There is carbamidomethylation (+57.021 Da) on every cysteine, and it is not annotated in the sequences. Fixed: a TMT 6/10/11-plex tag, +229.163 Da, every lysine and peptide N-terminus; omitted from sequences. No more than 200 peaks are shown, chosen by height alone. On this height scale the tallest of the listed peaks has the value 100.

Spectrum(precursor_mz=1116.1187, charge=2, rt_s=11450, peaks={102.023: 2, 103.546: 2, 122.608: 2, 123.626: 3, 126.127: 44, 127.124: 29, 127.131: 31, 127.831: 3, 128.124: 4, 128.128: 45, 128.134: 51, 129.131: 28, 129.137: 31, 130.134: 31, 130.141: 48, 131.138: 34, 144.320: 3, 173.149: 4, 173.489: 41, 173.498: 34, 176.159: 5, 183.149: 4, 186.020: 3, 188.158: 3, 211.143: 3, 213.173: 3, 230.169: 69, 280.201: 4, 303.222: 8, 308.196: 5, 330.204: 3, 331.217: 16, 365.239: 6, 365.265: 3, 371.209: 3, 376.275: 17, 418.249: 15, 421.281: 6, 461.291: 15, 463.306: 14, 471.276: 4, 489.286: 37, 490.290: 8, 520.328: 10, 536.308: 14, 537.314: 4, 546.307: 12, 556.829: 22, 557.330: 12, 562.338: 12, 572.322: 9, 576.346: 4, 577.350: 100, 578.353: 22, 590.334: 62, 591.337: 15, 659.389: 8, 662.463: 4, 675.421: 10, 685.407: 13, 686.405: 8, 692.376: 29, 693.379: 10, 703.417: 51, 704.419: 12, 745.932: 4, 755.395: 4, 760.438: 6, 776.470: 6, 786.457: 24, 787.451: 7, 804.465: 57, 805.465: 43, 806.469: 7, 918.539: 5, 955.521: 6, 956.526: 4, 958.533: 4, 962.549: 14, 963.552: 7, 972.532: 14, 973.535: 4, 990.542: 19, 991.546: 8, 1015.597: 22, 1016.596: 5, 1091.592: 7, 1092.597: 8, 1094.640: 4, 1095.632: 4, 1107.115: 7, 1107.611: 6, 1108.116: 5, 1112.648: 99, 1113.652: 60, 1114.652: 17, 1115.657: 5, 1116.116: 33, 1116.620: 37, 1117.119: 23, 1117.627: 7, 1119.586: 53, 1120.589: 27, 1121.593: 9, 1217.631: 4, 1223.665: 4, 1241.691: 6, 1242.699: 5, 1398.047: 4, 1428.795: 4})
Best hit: TSATLTWEPPLLDGGSK
Match probability: 0.99
Calculated monoisotopic mass: 2230.2251 Da; Cleavages seen: 15 of 16; Measured neutral mass: 2230.223 Da
Peaks accounted for:
- 126.127: reporter
- 127.124: reporter
- 127.131: reporter
- 128.124: reporter
- 128.128: reporter
- 128.134: reporter
- 129.131: reporter
- 129.137: reporter
- 130.134: reporter
- 130.141: reporter
- 131.138: reporter
- 183.149: PL-CO internal
- 211.143: PL internal
- 230.169: intact tag
- 303.222: a1
- 308.196: PPL internal
- 331.217: b1
- 376.275: y1
- 418.249: b2
- 421.281: PPLL internal
- 461.291: a3
- 463.306: y2
- 471.276: b3-H2O
- 489.286: b3
- 490.290: b3 iso1
- 520.328: y3
- 536.308: PPLLD internal
- 537.314: PPLLD internal iso1
- 556.829: y9++
- 557.330: y9++ iso1
- 562.338: a4
- 572.322: b4-H2O
- 577.350: y4
- 578.353: y4 iso1
- 590.334: b4
- 591.337: b4 iso1
- 675.421: a5
- 685.407: b5-H2O
- 686.405: b5-H2O iso1
- 692.376: y5
- 693.379: y5 iso1
- 703.417: b5
- 704.419: b5 iso1
- 776.470: a6
- 786.457: b6-H2O
- 804.465: b6
- 805.465: b6 iso1
- 806.469: b6 iso2
- 918.539: y7
- 962.549: a7
- 963.552: a7 iso1
- 972.532: b7-H2O
- 973.535: b7-H2O iso1
- 990.542: b7
- 991.546: b7 iso1
- 1015.597: y8
- 1016.596: y8 iso1
- 1091.592: a8
- 1092.597: a8 iso1
- 1094.640: y9-H2O
- 1095.632: y9-NH3
- 1107.115: parent-H2O++
- 1107.611: parent-H2O++ iso1
- 1108.116: parent-H2O++ iso2
- 1112.648: y9
- 1113.652: y9 iso1
- 1114.652: y9 iso2
- 1115.657: y9 iso3
- 1116.116: parent++
- 1116.620: parent++ iso1
- 1117.119: parent++ iso2
- 1117.627: parent++ iso3
- 1119.586: b8
- 1120.589: b8 iso1
- 1121.593: b8 iso2
- 1241.691: y10
- 1242.699: y10 iso1

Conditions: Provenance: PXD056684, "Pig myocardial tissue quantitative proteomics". The sample was prepared from Sus scrofa domesticus. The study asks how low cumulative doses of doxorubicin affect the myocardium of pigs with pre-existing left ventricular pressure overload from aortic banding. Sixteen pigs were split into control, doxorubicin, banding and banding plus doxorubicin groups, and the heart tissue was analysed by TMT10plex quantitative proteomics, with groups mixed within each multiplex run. Sample conditions: strain: Large White; material: myocardial tissue. Digestion was done with trypsin. These are HCD spectra acquired on Orbitrap Fusion.